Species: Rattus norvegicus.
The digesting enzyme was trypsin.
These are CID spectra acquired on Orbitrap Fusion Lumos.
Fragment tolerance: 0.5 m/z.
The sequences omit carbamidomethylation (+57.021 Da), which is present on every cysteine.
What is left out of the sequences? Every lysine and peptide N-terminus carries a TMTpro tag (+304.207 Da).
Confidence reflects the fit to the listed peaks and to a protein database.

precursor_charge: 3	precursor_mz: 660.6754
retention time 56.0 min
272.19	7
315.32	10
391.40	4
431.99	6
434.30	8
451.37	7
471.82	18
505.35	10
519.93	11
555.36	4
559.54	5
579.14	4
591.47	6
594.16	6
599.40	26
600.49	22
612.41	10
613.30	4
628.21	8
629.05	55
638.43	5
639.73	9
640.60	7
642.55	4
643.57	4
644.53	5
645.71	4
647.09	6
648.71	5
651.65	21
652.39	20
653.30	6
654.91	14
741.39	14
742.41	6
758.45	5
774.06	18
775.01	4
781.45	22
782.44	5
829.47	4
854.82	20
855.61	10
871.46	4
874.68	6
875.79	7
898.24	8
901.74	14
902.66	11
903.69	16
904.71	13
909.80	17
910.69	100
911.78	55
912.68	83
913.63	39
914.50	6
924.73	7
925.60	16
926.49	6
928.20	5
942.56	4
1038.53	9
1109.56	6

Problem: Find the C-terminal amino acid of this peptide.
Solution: Arginine, R.

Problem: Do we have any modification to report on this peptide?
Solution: No modification to report.

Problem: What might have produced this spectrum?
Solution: {"EAFEQEAIESNRPR": "secure"}

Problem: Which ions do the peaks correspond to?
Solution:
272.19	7 y(2)
315.32	10 y(5)^2+ or y(8)^3+
391.40	4 unknown
431.99	6 unknown
434.30	8 b(1)
451.37	7 unknown
471.82	18 y(8)^2+
505.35	10 b(2)
519.93	11 b(6)^2+
555.36	4 b(7)^2+
559.54	5 unknown
579.14	4 unknown
591.47	6 unknown
594.16	6 unknown
599.40	26 unknown
600.49	22 unknown
612.41	10 unknown
613.30	4 unknown
628.21	8 unknown
629.05	55 unknown
638.43	5 unknown
639.73	9 unknown
640.60	7 unknown
642.55	4 unknown
643.57	4 unknown
644.53	5 unknown
645.71	4 unknown
647.09	6 unknown
648.71	5 unknown
651.65	21 unknown
652.39	20 b(3)
653.30	6 b(3) isotope
654.91	14 prec-18^3+
741.39	14 y(6)-17
742.41	6 y(6)-17 isotope
758.45	5 y(6)
774.06	18 y(13)^2+
775.01	4 unknown
781.45	22 b(4)
782.44	5 b(4) isotope
829.47	4 unknown
854.82	20 b(12)^2+
855.61	10 unknown
871.46	4 y(7)
874.68	6 unknown
875.79	7 unknown
898.24	8 unknown
901.74	14 unknown
902.66	11 unknown
903.69	16 b(13)^2+
904.71	13 unknown
909.80	17 unknown
910.69	100 unknown
911.78	55 unknown
912.68	83 unknown
913.63	39 unknown
914.50	6 unknown
924.73	7 unknown
925.60	16 unknown
926.49	6 unknown
928.20	5 unknown
942.56	4 y(8)
1038.53	9 b(6)
1109.56	6 b(7)

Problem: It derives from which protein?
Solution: Acidic mammalian chitinase (Chia, Q6RY07), residues 164 to 177 (not unique: other genes encoding it, 2).

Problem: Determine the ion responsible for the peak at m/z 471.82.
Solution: The annotation at m/z 471.82 is y(8)^2+, which stands for the last 8 residues (AIESNRPR), charge 2+.

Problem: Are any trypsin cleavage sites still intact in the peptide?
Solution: Zero missed sites.

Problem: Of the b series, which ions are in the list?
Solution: b1, b2, b3, b4, b6, b7, b12 and b13.